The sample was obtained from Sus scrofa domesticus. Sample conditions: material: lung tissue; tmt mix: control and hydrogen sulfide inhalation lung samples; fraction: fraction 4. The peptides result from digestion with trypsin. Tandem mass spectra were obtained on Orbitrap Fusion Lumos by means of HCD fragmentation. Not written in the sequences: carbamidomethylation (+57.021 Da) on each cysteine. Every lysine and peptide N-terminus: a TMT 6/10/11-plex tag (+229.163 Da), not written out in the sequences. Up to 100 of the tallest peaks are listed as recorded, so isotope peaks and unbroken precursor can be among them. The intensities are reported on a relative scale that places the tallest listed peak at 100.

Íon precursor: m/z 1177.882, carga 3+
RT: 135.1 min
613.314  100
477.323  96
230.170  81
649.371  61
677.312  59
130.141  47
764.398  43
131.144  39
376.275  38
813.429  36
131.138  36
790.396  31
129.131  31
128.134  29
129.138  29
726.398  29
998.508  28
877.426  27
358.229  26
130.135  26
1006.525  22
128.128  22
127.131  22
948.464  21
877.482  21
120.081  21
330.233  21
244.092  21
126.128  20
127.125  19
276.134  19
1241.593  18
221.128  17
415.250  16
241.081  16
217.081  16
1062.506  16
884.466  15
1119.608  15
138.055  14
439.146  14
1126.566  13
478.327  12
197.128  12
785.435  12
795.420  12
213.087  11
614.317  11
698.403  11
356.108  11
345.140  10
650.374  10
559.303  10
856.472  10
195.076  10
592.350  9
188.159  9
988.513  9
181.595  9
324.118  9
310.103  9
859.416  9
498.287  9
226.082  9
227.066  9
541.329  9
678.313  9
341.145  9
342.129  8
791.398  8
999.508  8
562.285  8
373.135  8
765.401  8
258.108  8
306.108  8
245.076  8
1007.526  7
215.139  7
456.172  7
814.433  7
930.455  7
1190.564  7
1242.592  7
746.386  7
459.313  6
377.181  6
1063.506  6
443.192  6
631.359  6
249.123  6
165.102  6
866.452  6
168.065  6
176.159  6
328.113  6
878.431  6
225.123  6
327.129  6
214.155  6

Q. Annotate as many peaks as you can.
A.
  376.275 y1
  477.323 y2
  592.350 y3
  649.371 y4
  764.398 y5
  877.482 y6
  1006.525 y7
  1119.608 y8
  358.229 b1
  415.250 b2
  562.285 b3
  677.312 b4
  790.396 b5
  877.426 b6
  948.464 b7
  1062.506 b8
  1190.564 b9
  459.313 y2-H2O
  631.359 y4-H2O
  746.386 y5-H2O
  988.513 y7-H2O
  498.287 b3-CH4SO
  613.314 b4-CH4SO
  726.398 b5-CH4SO
  813.429 b6-CH4SO
  859.416 b6-H2O
  884.466 b7-CH4SO
  930.455 b7-H2O
  998.508 b8-CH4SO
  1126.566 b9-CH4SO
  1241.593 b10-CH4SO
  330.233 a1
  217.081 int TD
  221.128 int TF-CO
  227.066 int DE-H2O
  244.092 int QD
  245.076 int DE
  249.123 int TF
  258.108 int QE
  276.134 int FQ
  327.129 int TDQ-H2O
  345.140 int TDQ
  373.135 int QDE
  377.181 int TFQ
  120.081 imm F
  230.170 whole tag
  126.128 reporter
  127.125 reporter
  127.131 reporter
  128.128 reporter
  128.134 reporter
  129.131 reporter
  129.138 reporter
  130.135 reporter
  130.141 reporter
  131.138 reporter
  131.144 reporter
  478.327 y2 isotope
  614.317 b4-CH4SO isotope
  650.374 y4 isotope
  678.313 b4 isotope
  765.401 y5 isotope
  791.398 b5 isotope
  814.433 b6-CH4SO isotope
  878.431 b6 isotope
  999.508 b8-CH4SO isotope
  1007.526 y7 isotope
  1063.506 b8 isotope
  1242.592 b10-CH4SO isotope

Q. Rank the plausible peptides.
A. QGM(ox)DLSANQDEETDQETFQLEIDGDTK
Est. probability: 99%
Could also be: -

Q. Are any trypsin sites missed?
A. There are none.